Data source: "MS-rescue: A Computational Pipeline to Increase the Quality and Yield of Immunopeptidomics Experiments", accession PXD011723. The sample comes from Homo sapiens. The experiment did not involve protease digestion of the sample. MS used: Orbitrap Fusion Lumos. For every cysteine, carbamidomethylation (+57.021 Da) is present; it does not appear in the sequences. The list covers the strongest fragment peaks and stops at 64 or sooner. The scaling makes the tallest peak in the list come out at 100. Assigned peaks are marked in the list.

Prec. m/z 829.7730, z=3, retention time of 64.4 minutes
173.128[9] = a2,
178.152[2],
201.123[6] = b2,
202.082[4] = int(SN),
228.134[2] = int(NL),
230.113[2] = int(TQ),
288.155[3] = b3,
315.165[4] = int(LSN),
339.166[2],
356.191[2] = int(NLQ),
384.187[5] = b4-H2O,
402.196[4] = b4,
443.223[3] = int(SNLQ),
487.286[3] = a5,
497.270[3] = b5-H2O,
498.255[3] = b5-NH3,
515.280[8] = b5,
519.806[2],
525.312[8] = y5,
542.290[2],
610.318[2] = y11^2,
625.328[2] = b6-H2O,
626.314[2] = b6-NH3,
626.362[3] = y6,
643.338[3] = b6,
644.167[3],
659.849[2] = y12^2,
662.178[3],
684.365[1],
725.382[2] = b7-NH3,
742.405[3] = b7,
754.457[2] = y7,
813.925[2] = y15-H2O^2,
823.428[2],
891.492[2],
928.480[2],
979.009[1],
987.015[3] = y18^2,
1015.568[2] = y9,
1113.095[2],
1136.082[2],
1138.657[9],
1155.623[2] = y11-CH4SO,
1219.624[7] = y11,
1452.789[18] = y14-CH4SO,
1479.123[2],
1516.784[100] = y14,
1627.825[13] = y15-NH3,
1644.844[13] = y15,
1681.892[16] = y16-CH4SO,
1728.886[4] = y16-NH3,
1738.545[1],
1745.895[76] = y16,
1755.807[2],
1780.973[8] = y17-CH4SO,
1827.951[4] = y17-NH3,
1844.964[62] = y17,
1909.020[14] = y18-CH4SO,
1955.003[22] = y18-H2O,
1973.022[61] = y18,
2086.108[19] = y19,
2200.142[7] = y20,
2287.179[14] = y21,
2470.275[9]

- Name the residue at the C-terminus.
  V, that is, valine.

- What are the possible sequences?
  SLSNLQVTQPTVGM(+15.99)NFKTPRGPV, high, 99%

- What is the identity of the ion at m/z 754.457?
  m/z 754.457 is assigned as y7, that is, the last 7 residues (KTPRGPV), charge 1+.

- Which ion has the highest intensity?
  You are looking at y14 at m/z 1516.784, which corresponds to the last 14 residues (PTVGMNFKTPRGPV), charge 1+.

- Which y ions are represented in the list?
  y5, y6, y7, y9, y11, y12, y14, y15, y16, y17, y18, y19, y20 and y21.